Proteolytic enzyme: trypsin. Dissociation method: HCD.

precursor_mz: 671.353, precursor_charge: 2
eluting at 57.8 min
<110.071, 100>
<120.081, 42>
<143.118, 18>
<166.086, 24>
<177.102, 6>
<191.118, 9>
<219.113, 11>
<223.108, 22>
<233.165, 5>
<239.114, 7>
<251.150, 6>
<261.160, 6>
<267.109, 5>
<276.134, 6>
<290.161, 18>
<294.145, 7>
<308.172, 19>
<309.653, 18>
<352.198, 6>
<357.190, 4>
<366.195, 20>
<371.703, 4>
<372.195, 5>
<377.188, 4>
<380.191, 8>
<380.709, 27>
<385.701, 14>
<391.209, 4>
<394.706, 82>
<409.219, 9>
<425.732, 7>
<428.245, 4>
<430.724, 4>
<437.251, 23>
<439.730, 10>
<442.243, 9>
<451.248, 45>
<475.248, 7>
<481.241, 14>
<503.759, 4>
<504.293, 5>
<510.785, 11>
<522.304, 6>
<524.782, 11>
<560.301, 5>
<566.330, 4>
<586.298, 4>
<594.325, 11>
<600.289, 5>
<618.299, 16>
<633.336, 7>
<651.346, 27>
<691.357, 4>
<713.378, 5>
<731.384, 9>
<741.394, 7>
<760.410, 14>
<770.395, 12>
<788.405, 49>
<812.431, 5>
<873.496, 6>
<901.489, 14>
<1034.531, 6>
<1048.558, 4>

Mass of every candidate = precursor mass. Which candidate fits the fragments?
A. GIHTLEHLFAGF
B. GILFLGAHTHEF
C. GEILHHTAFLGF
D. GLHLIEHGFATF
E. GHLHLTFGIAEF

Final answer: A, GIHTLEHLFAGF.

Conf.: 99%
Peaks accounted for:
166.086,y1
223.108,y2
294.145,y3
691.357,y6
1034.531,y9
586.298,y10(2+)
308.172,b3
409.219,b4
522.304,b5
651.346,b6
788.405,b7
394.706,b7(2+)
901.489,b8
451.248,b8(2+)
1048.558,b9
524.782,b9(2+)
560.301,b10(2+)
276.134,y3-H2O
290.161,b3-H2O
391.209,b4-H2O
504.293,b5-H2O
633.336,b6-H2O
770.395,b7-H2O
385.701,b7-H2O(2+)
442.243,b8-H2O(2+)
143.118,a2
760.410,a7
873.496,a8
191.118,internal-FA-CO
219.113,internal-FA
233.165,internal-LF-CO
239.114,internal-HT
251.150,internal-IH
261.160,internal-LF
267.109,internal-EH
352.198,internal-IHT
380.191,internal-LEH
481.241,internal-HTLE
110.071,imm(H)
120.081,imm(F)